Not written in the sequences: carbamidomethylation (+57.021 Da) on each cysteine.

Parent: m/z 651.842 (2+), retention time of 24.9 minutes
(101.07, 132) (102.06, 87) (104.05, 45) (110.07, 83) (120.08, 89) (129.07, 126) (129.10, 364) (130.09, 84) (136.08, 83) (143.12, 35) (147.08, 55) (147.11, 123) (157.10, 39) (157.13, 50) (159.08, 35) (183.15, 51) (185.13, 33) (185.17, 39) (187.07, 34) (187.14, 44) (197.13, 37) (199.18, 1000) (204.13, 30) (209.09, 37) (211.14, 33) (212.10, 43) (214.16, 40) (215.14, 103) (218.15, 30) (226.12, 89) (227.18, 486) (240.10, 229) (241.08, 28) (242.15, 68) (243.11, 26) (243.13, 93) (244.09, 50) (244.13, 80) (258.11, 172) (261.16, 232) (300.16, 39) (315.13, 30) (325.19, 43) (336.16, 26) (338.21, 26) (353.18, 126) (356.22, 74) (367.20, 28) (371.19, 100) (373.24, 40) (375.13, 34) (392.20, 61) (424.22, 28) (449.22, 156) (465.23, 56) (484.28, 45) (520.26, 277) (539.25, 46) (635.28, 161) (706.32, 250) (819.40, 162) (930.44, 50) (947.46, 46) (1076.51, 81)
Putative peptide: LLEQLADAGMNK
ID confidence: near certain
Matched intensity: 83%
Bond coverage: 10 of 11
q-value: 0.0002
From protein: Translation initiation factor IF-2 (infB, A0A1Q1KPD1)
Protein positions: 20-31
Taxon: Vibrio anguillarum
Peak annotations: 101.07 -> immonium Q, 102.06 -> immonium E, 104.05 -> immonium M, 129.07 -> internal AG, 129.10 -> y1-H2O, 130.09 -> y1-NH3, 147.11 -> y1, 157.13 -> internal LA-CO, 159.08 -> internal AD-CO, 185.13 -> internal LA, 187.07 -> internal AD, 199.18 -> a2, 214.16 -> internal QL-CO, 215.14 -> internal LE-CO, 227.18 -> b2, 240.10 -> internal EQ-H2O, 242.15 -> internal QL, 243.13 -> internal LE, 244.09 -> internal DAG, 244.13 -> y2-NH3, 258.11 -> internal EQ, 261.16 -> y2, 300.16 -> internal LAD, 315.13 -> internal ADAG, 338.21 -> b3-H2O, 353.18 -> internal LEQ-H2O, 356.22 -> b3, 371.19 -> internal LEQ, 375.13 -> internal DAGM, 392.20 -> y3, 449.22 -> y4, 465.23 -> y9-H2O^2+, 484.28 -> b4, 520.26 -> y5, 635.28 -> y6, 706.32 -> y7, 819.40 -> y8, 930.44 -> y9-NH3, 947.46 -> y9, 1076.51 -> y10

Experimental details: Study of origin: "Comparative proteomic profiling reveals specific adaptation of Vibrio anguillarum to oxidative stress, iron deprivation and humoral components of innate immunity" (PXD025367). Biological source: Vibrio anguillarum. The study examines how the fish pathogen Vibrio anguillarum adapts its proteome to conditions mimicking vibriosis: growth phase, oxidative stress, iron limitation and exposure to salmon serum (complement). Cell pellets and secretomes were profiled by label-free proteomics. Proteolytic enzyme: trypsin. Measured on Q Exactive (HCD).